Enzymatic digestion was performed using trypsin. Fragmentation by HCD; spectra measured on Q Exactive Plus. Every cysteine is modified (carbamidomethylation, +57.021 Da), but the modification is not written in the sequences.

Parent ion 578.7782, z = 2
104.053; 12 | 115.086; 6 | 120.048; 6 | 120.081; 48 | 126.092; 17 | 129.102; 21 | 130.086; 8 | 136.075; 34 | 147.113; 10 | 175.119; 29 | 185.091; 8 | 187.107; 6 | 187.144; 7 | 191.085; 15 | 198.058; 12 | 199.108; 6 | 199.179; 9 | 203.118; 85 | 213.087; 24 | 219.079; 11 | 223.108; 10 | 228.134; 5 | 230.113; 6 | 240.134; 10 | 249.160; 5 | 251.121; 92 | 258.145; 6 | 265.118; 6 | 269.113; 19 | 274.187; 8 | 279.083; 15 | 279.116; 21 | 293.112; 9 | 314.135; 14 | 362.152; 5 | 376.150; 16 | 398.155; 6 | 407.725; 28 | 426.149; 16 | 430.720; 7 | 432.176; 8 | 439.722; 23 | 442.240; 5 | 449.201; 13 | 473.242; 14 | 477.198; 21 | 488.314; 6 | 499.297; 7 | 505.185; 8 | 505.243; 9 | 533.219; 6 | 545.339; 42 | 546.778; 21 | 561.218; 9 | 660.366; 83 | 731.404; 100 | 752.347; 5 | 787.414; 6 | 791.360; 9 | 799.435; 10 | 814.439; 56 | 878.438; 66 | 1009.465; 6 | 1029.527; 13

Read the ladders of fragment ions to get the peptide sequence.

Precursor at m/z 578.7782 and 2+, hence neutral mass 1155.542 Da.

Starting from water plus a proton (19.018), the y series reads from the C-terminus:
y1 175.119: +156.101 = R
y2 274.187: +99.068 = V
y4 488.314: +214.127 = a gap consistent with L/I + T
y5 545.339: +57.025 = G
y6 660.366: +115.027 = a mass that would fit D
y7 731.404: +71.038 = A
y8 878.438: +147.034 = M(+15.99)
From the last y ion to the whole peptide (MH+): 278.11 = a gap consistent with F + M

Stepping through the b ions from the N-terminus, beginning from a proton (1.007):
b2 279.116: +278.109 = a gap consistent with D + Y, or F + M
b3 426.149: +147.033 = M(+15.99)

These singly charged ions give only part of the sequence: [278.109 Da]M(+15.99)A[115.027 Da]G[214.127 Da]VR.

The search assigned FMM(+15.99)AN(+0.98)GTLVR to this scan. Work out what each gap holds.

278.109 Da is FM, whose residues add up to 278.109.
115.027 Da is N(+0.98), whose residues add up to 115.027.
214.127 Da is TL, whose residues add up to 214.132.
Total: 1155.542 Da calculated, 1155.542 Da from the precursor.

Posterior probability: 0.99
Explained peaks: 731.404 -> y7+, 251.121 -> a2+, 660.366 -> y6+, 878.438 -> y8+, 814.439 -> y8-CH4SO+, 120.081 -> immonium F, 545.339 -> y5+, 175.119 -> y1+, 407.725 -> y8-CH4SO++, 439.722 -> y8++, 279.116 -> b2+, 546.778 -> precursor-CH4SO++, 426.149 -> b3+, 191.085 -> int M(+15.99)A-CO, 279.083 -> int MM(+15.99), 473.242 -> y9-CH4SO++, 104.053 -> immonium M, 219.079 -> int M(+15.99)A, 505.243 -> y9++, 274.187 -> y2+, 430.720 -> y8-H2O++, 488.314 -> y4+, 398.155 -> a3+, 362.152 -> b3-CH4SO+